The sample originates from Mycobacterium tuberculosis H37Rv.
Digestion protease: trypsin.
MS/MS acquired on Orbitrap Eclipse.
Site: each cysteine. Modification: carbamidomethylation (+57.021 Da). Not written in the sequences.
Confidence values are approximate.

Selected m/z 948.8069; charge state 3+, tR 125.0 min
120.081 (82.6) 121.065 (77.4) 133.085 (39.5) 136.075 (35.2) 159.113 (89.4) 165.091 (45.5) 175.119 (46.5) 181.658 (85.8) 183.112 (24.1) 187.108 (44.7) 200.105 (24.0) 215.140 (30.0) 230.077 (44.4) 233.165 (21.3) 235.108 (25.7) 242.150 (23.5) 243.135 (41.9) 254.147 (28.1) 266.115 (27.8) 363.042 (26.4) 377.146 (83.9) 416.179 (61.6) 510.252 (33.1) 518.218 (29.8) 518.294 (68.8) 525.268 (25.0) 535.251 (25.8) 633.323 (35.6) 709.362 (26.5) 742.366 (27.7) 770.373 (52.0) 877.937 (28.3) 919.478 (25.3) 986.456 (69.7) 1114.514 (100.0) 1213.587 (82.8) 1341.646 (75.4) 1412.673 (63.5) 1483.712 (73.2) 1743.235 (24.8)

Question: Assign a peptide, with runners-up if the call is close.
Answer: SVNDFIEATLTGIAAQVQSEHDELTR - 0.99

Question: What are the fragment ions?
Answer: 175.12 is y1 | 518.29 is y4 | 633.32 is y5 | 770.37 is y6 | 986.46 is y8 | 1114.51 is y9 | 1213.59 is y10 | 1341.65 is y11 | 1412.67 is y12 | 1483.71 is y13 | 742.37 is y13^2+ | 877.94 is y16^2+ | 187.11 is b2 | 416.18 is b4 | 159.11 is a2 | 200.11 is internal AQ | 215.14 is internal TL | 230.08 is internal ND | 242.15 is internal GIA | 243.14 is internal IE | 377.15 is internal NDF | 120.08 is imm F

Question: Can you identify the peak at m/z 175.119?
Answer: Peak at m/z 175.119, assigned y1: the last residue (R), charge 1+.

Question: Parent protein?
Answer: Conserved protein (Rv1194c, O05296), residues 139 to 164.